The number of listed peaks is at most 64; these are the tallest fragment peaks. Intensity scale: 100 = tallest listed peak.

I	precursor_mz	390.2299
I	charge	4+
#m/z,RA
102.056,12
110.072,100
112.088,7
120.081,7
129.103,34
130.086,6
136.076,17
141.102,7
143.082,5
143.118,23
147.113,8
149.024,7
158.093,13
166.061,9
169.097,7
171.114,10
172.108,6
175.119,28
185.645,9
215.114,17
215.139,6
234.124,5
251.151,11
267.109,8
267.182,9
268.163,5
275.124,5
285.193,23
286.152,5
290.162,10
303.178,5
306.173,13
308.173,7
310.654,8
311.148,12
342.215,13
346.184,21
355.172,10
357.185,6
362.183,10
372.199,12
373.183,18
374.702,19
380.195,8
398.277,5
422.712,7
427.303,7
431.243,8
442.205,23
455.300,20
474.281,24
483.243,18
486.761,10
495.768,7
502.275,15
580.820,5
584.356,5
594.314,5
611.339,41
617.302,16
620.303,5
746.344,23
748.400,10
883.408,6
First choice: KGVIGLEIHHGNRK
Estimated probability: 0.99
Modified residues: none
Theoretical neutral mass: 1556.8899 Da
Error: +0.4 ppm
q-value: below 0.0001
Protein match: 60S ribosomal protein L9 (NCU02744, Q7SGA6)
Species: Neurospora crassa
Measured neutral mass: 1556.890 Da
Annotation: 102.056 is immonium E; 110.072 is immonium H; 112.088 is immonium R-NH3; 129.103 is y1-H2O; 130.086 is y1-NH3; 147.113 is y1; 169.097 is b2-NH3; 267.182 is b3-H2O; 268.163 is b3-NH3; 285.193 is b3; 306.173 is y5²⁺; 362.183 is internal-EIH-H2O; 374.702 is y6²⁺; 380.195 is internal-EIH; 398.277 is b4; 427.303 is a5; 431.243 is y7²⁺; 455.300 is b5; 474.281 is y4; 486.761 is y8-H2O²⁺; 495.768 is y8²⁺; 580.820 is y10²⁺; 594.314 is y5-NH3; 611.339 is y5; 748.400 is y6

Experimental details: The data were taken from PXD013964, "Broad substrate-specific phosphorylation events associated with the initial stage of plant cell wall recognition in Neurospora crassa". Sample from Neurospora crassa. Conditions of this sample: strain: FGSC 2489; genotype: wild type; medium: Vogel's salts, pre-grown on 2% sucrose; treatment: D-galacturonic acid + L-rhamnose; dose: 1 mM each; time: 2 minute. Protein digestion was performed with trypsin. Tandem mass spectra were obtained on Q Exactive.